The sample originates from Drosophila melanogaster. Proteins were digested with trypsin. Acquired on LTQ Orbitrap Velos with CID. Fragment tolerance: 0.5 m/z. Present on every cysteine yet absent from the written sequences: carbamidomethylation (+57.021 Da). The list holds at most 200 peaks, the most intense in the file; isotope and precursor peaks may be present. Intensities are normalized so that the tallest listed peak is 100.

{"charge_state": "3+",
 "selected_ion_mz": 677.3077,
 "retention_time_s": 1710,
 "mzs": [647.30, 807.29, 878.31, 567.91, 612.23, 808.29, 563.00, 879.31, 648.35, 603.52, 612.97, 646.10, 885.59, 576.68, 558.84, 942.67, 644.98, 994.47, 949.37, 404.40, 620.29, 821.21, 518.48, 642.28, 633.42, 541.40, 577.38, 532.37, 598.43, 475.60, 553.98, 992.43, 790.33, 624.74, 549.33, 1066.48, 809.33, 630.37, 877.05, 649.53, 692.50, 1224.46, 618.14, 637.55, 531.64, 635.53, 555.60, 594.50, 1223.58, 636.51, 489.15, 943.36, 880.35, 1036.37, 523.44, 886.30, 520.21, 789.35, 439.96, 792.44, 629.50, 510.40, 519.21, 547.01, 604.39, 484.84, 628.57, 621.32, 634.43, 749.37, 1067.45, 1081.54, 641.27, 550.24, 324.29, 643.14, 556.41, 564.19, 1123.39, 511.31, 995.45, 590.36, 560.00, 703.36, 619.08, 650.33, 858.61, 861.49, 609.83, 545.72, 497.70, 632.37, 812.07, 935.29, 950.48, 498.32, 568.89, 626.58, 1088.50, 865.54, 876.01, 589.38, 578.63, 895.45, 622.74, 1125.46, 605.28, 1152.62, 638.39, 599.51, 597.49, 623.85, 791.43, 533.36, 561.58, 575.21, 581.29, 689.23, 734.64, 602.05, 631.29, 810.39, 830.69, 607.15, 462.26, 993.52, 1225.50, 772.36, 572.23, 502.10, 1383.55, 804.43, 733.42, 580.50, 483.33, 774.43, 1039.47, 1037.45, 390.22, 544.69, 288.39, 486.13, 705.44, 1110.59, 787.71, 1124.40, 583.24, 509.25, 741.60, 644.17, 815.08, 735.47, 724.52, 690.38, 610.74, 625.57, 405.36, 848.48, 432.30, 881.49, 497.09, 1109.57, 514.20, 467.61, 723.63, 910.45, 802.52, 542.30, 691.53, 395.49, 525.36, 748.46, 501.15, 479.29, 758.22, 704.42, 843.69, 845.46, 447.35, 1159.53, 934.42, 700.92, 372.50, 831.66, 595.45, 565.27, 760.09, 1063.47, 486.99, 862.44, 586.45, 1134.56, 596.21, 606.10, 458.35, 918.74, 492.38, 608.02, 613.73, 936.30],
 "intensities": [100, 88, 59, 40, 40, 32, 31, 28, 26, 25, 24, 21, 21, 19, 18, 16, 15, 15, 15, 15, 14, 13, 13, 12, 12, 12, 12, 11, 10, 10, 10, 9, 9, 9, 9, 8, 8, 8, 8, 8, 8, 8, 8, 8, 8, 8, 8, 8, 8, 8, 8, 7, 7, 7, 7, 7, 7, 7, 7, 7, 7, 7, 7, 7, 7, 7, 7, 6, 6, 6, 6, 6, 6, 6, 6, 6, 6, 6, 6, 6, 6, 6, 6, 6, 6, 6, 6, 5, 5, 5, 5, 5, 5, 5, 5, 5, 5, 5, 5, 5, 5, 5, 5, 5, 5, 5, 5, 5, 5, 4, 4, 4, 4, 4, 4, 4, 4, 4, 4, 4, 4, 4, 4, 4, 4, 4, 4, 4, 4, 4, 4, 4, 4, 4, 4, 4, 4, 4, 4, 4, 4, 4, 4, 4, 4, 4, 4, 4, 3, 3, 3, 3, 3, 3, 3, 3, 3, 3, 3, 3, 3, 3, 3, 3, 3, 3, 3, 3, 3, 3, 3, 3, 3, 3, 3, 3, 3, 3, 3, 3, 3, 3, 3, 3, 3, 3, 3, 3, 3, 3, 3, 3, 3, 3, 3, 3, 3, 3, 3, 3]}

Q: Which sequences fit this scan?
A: AIHAAVTGSGESAACPCENK
Match confidence: near certain

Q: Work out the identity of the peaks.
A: 390.22: y3, 532.37: b12-H2O 2+, 541.40: b12 2+, 567.91: b13-H2O 2+, 576.68: b13 2+, 612.23: b14 2+ or y11 2+, 647.30: y5, 648.35: y5 isotope, 692.50: b15 2+, 790.33: b9-H2O or y6-NH3, 807.29: y6, 808.29: y6 isotope, 821.21: b17 2+, 878.31: y7, 879.31: y7 isotope, 885.59: b18 2+, 942.67: b19 2+, 949.37: y8, 950.48: y8 isotope, 994.47: b11, 995.45: b11 isotope, 1036.37: y9, 1037.45: y9 isotope, 1081.54: b12, 1152.62: b13, 1223.58: b14

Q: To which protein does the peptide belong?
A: Aspartate aminotransferase, cytoplasmic (Got1, Q8IHB4), residues 428 to 447.

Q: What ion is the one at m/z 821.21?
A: Peak m/z 821.21 -> b17 2+: the first 17 residues (AIHAAVTGSGESAACPC), charge 2+.

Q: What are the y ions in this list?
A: y3, y5, y6, y7, y8 and y9.

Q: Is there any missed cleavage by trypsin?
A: No missed cleavages.